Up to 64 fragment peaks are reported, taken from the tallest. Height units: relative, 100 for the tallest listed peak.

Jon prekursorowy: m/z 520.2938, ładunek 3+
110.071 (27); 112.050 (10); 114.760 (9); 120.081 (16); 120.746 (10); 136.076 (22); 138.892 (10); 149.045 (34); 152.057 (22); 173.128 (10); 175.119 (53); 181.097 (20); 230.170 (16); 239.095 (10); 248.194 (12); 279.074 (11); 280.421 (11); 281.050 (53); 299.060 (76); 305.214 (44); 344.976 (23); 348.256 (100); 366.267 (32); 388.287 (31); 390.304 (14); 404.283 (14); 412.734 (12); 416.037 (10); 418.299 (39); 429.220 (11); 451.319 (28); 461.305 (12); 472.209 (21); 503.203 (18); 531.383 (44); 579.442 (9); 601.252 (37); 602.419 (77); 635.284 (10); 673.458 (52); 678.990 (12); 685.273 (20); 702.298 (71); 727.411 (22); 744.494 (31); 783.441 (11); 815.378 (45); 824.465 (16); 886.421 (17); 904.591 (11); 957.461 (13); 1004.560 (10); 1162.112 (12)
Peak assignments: 110.071: immonium H | 175.119: y1 | 305.214: intact tag | 390.304: a1 | 418.299: b1 | 472.209: y3 | 531.383: b2 | 601.252: y4 | 602.419: b3 | 673.458: b4 | 685.273: y5-NH3 | 702.298: y5 | 744.494: b5 | 815.378: y6 | 886.421: y7 | 957.461: y8
Plausible peptides:
* [+304.2071]-ILAAALTEC[+57.0215]HR (confidence 99%)
PTMs: a TMTpro tag on the N-terminus and carbamidomethylation on C9
Monoisotopic mass: 1557.8622 Da
Error: -1.7 ppm
Intensity explained: 44%
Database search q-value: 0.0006
Precursor neutral mass: 1557.860 Da
Order taken from the database: C9-H10

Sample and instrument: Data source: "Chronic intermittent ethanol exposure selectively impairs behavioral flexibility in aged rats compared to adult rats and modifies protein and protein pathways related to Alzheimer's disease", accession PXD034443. organism=Rattus norvegicus. Sample conditions: material: hippocampus; time: young adult (8 weeks old at start); extract: phosphopeptide enrichment; tmt mix: ethanol gavage and water gavage rats; fraction: 10. Enzymatic digestion was performed using trypsin. Measured on Q Exactive HF.